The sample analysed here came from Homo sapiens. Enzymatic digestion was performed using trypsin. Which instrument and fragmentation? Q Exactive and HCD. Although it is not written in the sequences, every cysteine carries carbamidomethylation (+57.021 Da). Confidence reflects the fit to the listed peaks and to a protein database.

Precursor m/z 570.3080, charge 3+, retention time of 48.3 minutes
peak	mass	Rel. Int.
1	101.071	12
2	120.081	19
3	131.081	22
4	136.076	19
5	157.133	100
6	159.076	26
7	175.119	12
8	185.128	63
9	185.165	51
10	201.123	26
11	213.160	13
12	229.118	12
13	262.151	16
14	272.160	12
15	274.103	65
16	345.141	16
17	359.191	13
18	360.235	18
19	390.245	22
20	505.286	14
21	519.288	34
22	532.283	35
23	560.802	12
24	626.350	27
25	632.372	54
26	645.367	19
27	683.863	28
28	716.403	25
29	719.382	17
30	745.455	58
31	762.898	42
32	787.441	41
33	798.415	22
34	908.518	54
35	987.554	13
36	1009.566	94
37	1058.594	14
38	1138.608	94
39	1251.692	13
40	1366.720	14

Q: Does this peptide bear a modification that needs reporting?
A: Negative.

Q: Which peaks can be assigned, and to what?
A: 175.119 = y_1 | 262.151 = y_2 | 390.245 = y_3 | 519.288 = y_4 | 632.372 = y_5 | 745.455 = y_6 | 908.518 = y_7 | 1009.566 = y_8 | 505.286 = y_8++ | 1138.608 = y_9 | 1251.692 = y_10 | 626.350 = y_10++ | 1366.720 = y_11 | 683.863 = y_11++ | 719.382 = y_12++ | 762.898 = y_13++ | 798.415 = y_14++ | 185.128 = b_2 | 272.160 = b_3 | 560.802 = y_9-H2O++ | 157.133 = a_2 | 131.081 = int AS-CO | 159.076 = int AS | 201.123 = int DI-CO | 229.118 = int DI | 274.103 = int SAD | 345.141 = int ASAD | 136.076 = Y immonium

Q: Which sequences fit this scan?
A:
#1 LASADIETYLLEKSR (firm, 99%)

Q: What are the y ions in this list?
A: y1, y2, y3, y4, y5, y6, y7, y8, y9, y10, y11, y12, y13 and y14.

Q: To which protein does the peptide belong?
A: Myosin-2 (MYH2, Q9UKX2), residues 261 to 275; the same sequence is also encoded elsewhere (other genes: 7).

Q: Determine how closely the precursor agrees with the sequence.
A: Calculated m/z: 570.3087; error: -1.3 ppm.

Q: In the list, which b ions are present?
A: b2 and b3.